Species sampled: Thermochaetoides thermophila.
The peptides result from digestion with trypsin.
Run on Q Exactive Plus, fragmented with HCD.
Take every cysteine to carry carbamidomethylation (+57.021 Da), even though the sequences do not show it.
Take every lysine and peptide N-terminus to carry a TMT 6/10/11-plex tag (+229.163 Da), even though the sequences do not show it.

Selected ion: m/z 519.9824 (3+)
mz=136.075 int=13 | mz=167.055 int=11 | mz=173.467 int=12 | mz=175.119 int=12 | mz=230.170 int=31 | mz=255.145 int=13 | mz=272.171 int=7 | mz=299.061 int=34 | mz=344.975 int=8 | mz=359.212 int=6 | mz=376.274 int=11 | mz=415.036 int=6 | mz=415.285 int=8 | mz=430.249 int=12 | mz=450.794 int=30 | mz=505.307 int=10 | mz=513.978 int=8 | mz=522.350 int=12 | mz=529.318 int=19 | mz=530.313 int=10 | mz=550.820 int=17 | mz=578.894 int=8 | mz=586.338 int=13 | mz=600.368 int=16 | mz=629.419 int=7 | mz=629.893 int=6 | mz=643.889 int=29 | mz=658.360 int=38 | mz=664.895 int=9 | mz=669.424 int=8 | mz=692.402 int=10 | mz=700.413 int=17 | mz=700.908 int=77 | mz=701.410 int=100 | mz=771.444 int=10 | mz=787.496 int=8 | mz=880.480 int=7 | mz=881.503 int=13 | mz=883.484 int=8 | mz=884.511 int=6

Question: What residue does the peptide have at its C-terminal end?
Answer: Arginine, written R.

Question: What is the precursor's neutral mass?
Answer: The value is 1556.925 Da, the product of (m/z − 1.00728) and 3.

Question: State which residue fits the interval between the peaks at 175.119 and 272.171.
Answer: The observed gap, 97.052, agrees with the residue mass of proline (P), 97.053.

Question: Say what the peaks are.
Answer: 175.119 [y1 +R], 272.171 [y2 +P], 787.496 [y5 +TGK], 450.794 [y6^2+ +L], 600.368 [y9^2+ +AVE], 359.212 [b1 +E], 430.249 [b2 +A], 529.318 [b3 +V], 658.360 [b4 +E], 771.444 [b5 +L], 643.889 [b8^2+ +TGK], 255.145 [y2-NH3], 669.424 [y4-NH3], 513.978 [p-H2O^3+], 629.419 [int. LTGK], 230.170 [whole tag]

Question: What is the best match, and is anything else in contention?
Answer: EAVELTGKPR
ID confidence: 0.99
Next best: nothing close

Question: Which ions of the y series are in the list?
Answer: y1, y2, y5, y6 and y9.

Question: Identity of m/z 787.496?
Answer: m/z 787.496 is labelled y5, which refers to the last 5 residues (TGKPR), charge 1+.